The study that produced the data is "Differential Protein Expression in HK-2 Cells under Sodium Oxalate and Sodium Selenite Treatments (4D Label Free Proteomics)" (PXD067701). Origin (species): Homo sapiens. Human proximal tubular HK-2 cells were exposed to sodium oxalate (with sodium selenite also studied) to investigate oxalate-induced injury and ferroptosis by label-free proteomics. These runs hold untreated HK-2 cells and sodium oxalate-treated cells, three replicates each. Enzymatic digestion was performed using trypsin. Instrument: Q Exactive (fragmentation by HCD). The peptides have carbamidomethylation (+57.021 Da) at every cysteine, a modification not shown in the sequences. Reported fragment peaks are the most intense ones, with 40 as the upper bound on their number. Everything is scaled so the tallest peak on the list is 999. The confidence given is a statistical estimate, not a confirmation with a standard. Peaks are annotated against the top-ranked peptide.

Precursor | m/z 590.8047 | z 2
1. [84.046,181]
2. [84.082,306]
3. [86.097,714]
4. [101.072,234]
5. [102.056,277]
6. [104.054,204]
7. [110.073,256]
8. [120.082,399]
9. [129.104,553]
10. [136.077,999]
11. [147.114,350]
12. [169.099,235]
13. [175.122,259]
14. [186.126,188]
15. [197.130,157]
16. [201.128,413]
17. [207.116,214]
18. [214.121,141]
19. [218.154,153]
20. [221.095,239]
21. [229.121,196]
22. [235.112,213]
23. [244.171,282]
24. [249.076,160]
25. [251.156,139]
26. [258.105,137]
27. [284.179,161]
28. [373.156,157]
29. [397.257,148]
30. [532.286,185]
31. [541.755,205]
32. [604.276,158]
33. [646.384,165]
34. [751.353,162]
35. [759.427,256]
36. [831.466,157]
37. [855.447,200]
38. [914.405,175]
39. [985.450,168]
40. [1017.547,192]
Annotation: 147.114 = y1, 218.154 = y2, 646.384 = y6, 831.466 = y8, 221.095 = b2, 129.104 = y1-H2O, 201.128 = y2-NH3, 84.046 = imm. E-H2O, 84.082 = imm. K-NH3, 86.097 = imm. L/I, 102.056 = imm. E, 136.077 = imm. Y
Candidate sequences: {"YGENADLSLAK": "highly likely"}
Mods: none
Chemical formula: C51H81N13O19
Calculated mass: 1179.5772 Da
Precursor mass error: +15.0 ppm
Intensity explained: 45%
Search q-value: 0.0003
From protein: [F-actin]-monooxygenase MICAL2 (MICAL2, O94851)
Organism: Homo sapiens
Peptide ends: one end was not made by the enzyme
Order not shown by the fragments: Y1-G2, N4-A5, D6-L9